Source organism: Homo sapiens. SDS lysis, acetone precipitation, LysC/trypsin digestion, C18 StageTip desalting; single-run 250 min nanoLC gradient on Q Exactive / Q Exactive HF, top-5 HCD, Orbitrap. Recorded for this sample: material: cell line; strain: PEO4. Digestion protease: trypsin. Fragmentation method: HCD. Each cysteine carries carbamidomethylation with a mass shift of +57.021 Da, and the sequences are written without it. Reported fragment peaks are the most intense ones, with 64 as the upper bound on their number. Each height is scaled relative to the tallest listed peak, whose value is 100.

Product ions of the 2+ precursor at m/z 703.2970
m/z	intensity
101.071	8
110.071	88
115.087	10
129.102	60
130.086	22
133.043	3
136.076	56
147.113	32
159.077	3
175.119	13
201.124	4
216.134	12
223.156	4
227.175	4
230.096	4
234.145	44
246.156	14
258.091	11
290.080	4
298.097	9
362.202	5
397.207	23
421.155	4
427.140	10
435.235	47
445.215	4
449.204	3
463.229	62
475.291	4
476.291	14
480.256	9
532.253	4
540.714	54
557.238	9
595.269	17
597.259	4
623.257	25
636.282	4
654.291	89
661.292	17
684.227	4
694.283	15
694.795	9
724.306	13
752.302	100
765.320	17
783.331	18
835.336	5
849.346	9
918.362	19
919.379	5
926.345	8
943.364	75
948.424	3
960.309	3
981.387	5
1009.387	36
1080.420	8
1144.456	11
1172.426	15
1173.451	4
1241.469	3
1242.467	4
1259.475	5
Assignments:
mz,ion
101.07,immonium Q
110.07,immonium H
129.10,y1-H2O
130.09,y1-NH3
133.04,immonium C(cam)
136.08,immonium Y
147.11,y1
216.13,y2-H2O
230.10,int(PC-CO)
234.15,y2
258.09,int(PC)
290.08,int(CE)
298.10,int(HC)
397.21,y3
421.16,int(PCY)
427.14,int(HCE)
435.24,a4
445.22,b4-H2O
463.23,b4
540.71,y8^2
557.24,y4
595.27,a5
597.26,y9^2
623.26,b5
636.28,y5-H2O
654.29,y5
724.31,a6
752.30,b6
765.32,y6-H2O
783.33,y6
926.35,y7-NH3
943.36,y7
981.39,a8
1009.39,b8
1080.42,y8
1241.47,b10-H2O
1242.47,b10-H2O 13C
1259.48,b10
Peptide: [Gln->pyro-Glu]-QTIHCEPCYSK
Match confidence: high
Competing matches: none
Modifications: cyclisation to pyroglutamate on the N-terminus
Theoretical neutral mass: 1404.5802 Da
Matched intensity: 83%
Cleavages seen: 9 of 10
From protein: Sciellin (SCEL, O95171)
Position in protein: 671-681
Organism: Homo sapiens
Measured neutral mass: 1404.579 Da
Residues whose order the peaks leave open: Q1-T2